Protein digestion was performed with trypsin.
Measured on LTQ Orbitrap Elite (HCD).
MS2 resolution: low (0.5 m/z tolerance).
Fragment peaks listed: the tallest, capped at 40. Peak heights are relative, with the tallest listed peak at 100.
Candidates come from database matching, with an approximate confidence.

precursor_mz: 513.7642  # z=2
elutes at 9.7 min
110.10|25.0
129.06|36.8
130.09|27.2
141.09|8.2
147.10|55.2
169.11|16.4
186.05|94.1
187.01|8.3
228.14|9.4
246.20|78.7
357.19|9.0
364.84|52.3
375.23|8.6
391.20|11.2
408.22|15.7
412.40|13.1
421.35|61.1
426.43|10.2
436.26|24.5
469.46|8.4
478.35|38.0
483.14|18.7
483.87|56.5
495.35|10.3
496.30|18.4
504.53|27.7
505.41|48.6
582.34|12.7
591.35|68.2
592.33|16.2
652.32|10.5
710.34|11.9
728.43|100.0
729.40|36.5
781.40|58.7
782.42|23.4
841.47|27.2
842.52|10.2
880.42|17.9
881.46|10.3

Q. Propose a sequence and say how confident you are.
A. ANIHSEEVK
Assignment confidence: confident

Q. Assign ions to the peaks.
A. 147.10 y_1; 246.20 y_2; 375.23 y_3; 591.35 y_5; 728.43 y_6; 364.84 y_6^2+; 841.47 y_7; 421.35 y_7^2+; 478.35 y_8^2+; 186.05 b_2; 436.26 b_4; 652.32 b_6; 781.40 b_7; 391.20 b_7^2+; 880.42 b_8; 129.06 y_1-18; 228.14 y_2-18; 357.19 y_3-18; 710.34 y_6-18; 412.40 y_7-18^2+; 469.46 y_8-18^2+; 169.11 b_2-17; 408.22 a_4; 110.10 immonium H; 592.33 y_5 isotope; 729.40 y_6 isotope; 782.42 b_7 isotope; 842.52 y_7 isotope; 881.46 b_8 isotope